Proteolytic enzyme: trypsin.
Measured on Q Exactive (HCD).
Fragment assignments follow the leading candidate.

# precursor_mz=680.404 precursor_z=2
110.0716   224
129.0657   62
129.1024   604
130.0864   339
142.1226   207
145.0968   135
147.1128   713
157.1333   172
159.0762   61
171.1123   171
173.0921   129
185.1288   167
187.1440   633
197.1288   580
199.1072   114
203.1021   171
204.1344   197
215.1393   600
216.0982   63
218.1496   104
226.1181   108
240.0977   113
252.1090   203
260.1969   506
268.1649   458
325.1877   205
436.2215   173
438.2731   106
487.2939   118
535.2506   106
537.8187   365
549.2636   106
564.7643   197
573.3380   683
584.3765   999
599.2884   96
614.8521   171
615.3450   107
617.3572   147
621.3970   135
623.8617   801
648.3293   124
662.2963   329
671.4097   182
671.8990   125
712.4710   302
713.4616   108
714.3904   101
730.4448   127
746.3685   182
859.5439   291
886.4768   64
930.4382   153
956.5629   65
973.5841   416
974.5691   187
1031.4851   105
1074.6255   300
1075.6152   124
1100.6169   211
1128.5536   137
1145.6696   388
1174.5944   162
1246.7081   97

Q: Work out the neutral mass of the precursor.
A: Using (m/z − 1.00728) × 2, the mass is 1358.793 Da.

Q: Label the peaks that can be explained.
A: 129.1024: y1-H2O, 130.0864: y1-NH3, 145.0968: internal TA-CO, 147.1128: y1, 173.0921: internal TA, 187.1440: a2, 197.1288: b2-H2O, 215.1393: b2, 216.0982: internal TN, 226.1181: internal PQ, 260.1969: y2, 268.1649: b3-H2O, 325.1877: internal PQV, 438.2731: internal PQVI, 487.2939: y8²⁺, 537.8187: y9²⁺, 573.3380: y10²⁺, 584.3765: y5, 614.8521: y11-H2O²⁺, 615.3450: y11-NH3²⁺, 623.8617: y11²⁺, 648.3293: b6, 712.4710: y6, 859.5439: y7, 956.5629: y8-NH3, 973.5841: y8, 1074.6255: y9, 1100.6169: b10, 1145.6696: y10, 1246.7081: y11

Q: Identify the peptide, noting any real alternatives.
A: ITATNFKPQVIK [secure, 99%]

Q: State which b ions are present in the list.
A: b2, b6 and b10.

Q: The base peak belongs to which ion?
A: Assignment for m/z 584.3765: y5, i.e. the last 5 residues (PQVIK), charge 1+.

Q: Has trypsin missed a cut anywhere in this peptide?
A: None present.